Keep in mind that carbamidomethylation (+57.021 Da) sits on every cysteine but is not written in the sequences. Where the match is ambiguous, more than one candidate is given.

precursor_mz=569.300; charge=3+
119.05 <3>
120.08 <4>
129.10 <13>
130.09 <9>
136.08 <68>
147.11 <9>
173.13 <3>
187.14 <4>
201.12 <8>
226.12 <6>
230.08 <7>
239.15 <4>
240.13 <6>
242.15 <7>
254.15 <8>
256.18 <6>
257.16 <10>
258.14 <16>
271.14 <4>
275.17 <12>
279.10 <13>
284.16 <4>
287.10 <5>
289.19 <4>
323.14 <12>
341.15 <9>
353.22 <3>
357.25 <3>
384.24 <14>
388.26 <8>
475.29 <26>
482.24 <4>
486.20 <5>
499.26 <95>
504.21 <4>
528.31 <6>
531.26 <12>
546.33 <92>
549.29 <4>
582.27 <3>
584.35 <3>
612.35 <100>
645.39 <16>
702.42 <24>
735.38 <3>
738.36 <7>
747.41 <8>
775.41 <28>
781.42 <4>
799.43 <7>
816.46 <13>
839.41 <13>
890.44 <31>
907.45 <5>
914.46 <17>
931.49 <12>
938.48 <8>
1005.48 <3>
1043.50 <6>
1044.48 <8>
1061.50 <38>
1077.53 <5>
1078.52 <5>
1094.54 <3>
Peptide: RVQDLYDNGVASLQK (confidence 99%)
Modified residues: none; Elemental formula: C73H120N22O25; Calculated mass: 1704.8795 Da; Share of listed intensity explained: 86%; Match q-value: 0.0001; Order not fixed by the main ion series: R1-V2
Ions assigned:
119.05 <3> [unassigned]
120.08 <4> [unassigned]
129.10 <13> [y1-H2O]
130.09 <9> [y1-NH3]
136.08 <68> [immonium Y]
147.11 <9> [y1]
173.13 <3> [internal SL-CO]
187.14 <4> [unassigned]
201.12 <8> [internal SL]
226.12 <6> [unassigned]
230.08 <7> [internal DN]
239.15 <4> [b2-NH3]
240.13 <6> [unassigned]
242.15 <7> [internal LQ]
254.15 <8> [unassigned]
256.18 <6> [b2]
257.16 <10> [y2-H2O]
258.14 <16> [y2-NH3]
271.14 <4> [internal NGV]
275.17 <12> [y2]
279.10 <13> [internal YD]
284.16 <4> [unassigned]
287.10 <5> [internal DNG]
289.19 <4> [unassigned]
323.14 <12> [unassigned]
341.15 <9> [unassigned]
353.22 <3> [unassigned]
357.25 <3> [unassigned]
384.24 <14> [b3]
388.26 <8> [y3]
475.29 <26> [y4]
482.24 <4> [b4-NH3]
486.20 <5> [unassigned]
499.26 <95> [b4]
504.21 <4> [unassigned]
528.31 <6> [y5-H2O]
531.26 <12> [b9++]
546.33 <92> [y5]
549.29 <4> [unassigned]
582.27 <3> [unassigned]
584.35 <3> [a5]
612.35 <100> [b5]
645.39 <16> [y6]
702.42 <24> [y7]
735.38 <3> [unassigned]
738.36 <7> [unassigned]
747.41 <8> [a6]
775.41 <28> [b6]
781.42 <4> [unassigned]
799.43 <7> [y8-NH3]
816.46 <13> [y8]
839.41 <13> [unassigned]
890.44 <31> [b7]
907.45 <5> [unassigned]
914.46 <17> [y9-NH3]
931.49 <12> [y9]
938.48 <8> [unassigned]
1005.48 <3> [unassigned]
1043.50 <6> [b9-H2O]
1044.48 <8> [b9-NH3]
1061.50 <38> [b9]
1077.53 <5> [y10-NH3]
1078.52 <5> [unassigned]
1094.54 <3> [y10]

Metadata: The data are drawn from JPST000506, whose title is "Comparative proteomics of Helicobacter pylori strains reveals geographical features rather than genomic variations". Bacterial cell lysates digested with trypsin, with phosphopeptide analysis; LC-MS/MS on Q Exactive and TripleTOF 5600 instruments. The sample: organism: Helicobacter pylori. Digestion enzyme: trypsin.